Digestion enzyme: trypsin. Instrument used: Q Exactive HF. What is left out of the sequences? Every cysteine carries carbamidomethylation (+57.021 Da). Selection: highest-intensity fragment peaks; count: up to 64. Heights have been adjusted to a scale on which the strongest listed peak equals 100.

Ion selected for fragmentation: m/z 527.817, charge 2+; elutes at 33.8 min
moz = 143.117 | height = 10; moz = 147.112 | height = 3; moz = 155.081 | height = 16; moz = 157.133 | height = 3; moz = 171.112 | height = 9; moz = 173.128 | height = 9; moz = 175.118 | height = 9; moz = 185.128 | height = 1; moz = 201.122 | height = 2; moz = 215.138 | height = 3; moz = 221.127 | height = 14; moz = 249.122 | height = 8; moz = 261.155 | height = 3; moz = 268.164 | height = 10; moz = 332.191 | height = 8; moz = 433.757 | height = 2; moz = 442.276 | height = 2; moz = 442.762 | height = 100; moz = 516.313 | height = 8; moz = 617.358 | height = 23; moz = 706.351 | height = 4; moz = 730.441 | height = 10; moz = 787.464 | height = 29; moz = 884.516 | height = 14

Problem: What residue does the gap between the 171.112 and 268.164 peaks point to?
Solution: That is a gap of 97.052, so it matches proline (P) (residue mass 97.053).

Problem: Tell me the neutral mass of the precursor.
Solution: In daltons, 1053.619, from (m/z − 1.00728) × 2.

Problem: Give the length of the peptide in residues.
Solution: Length: 12 residues.

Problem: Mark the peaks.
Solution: 147.112 y1, 261.155 y3, 332.191 y4, 516.313 y6, 617.358 y7, 730.441 y8, 787.464 y9, 884.516 y10, 442.762 y10++, 171.112 b2, 268.164 b3, 433.757 y10-H2O++, 143.117 a2, 155.081 PG internal, 157.133 AI-CO internal, 185.128 AI internal, 215.138 LT internal

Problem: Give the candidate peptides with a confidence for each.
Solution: VAPGLTAIAGGK (99%)

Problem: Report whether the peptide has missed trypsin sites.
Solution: None.

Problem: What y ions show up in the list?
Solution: y1, y3, y4, y6, y7, y8, y9 and y10.

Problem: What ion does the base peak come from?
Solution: m/z 442.762 is y10++: the last 10 residues (PGLTAIAGGK), charge 2+.

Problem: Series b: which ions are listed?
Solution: b2 and b3.